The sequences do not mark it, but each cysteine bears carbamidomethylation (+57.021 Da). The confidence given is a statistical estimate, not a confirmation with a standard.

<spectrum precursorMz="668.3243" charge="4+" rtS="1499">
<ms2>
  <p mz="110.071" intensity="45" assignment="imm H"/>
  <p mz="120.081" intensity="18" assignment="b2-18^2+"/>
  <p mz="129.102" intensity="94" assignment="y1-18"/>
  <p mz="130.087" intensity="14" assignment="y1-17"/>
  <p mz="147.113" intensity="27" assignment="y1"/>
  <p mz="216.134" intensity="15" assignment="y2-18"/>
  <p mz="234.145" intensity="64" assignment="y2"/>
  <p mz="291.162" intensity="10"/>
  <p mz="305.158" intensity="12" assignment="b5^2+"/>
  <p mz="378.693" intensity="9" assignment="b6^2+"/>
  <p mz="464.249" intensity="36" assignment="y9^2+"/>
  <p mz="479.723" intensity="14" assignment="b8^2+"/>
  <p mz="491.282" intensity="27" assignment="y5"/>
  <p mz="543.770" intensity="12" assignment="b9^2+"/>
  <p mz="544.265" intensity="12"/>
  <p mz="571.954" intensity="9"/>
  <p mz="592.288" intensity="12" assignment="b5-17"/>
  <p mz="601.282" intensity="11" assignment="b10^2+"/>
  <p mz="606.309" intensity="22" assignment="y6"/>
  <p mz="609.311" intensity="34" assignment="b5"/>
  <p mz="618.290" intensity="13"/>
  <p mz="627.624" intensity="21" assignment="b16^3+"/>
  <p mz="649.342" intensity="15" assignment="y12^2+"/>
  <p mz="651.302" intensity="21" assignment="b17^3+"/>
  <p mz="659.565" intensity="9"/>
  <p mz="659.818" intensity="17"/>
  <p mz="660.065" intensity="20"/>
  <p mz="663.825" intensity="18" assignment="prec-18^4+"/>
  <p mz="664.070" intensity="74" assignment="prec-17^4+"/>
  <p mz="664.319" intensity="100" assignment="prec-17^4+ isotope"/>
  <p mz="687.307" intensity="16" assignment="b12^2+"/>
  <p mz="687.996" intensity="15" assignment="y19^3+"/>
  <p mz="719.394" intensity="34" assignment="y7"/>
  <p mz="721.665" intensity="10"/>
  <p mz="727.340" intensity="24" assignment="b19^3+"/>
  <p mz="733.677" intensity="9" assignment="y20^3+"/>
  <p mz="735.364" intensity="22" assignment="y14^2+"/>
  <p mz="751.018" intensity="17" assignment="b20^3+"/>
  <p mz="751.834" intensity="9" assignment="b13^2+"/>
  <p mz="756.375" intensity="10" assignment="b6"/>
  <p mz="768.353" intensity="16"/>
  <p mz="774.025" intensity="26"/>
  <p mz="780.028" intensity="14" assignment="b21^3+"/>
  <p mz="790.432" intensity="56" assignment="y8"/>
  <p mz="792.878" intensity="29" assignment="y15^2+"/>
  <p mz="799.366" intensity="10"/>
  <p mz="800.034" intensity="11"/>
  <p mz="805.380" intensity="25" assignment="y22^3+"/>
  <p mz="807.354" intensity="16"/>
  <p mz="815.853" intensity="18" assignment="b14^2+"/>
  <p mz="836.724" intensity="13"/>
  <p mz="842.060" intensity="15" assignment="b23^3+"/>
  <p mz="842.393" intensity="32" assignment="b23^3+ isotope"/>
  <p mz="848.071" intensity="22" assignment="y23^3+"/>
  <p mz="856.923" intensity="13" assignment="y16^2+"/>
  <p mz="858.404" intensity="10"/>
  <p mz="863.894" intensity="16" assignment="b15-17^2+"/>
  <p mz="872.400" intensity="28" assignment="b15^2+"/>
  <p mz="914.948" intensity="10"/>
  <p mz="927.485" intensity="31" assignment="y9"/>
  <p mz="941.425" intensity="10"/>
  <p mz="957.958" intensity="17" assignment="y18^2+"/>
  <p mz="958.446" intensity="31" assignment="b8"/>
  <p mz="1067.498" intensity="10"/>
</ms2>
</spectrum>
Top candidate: KQNTHFSDKDGDEQLHAIDASVSK, near certain, 99%
Mods: none
Intensity explained: 84%
Neutral mass: 2669.268 Da
Residues the ladder does not order: N3-T4, S7-D8, G11-D12

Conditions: Sample conditions: run type: standard. Acquired with HCD fragmentation. The peptides are synthetic standards.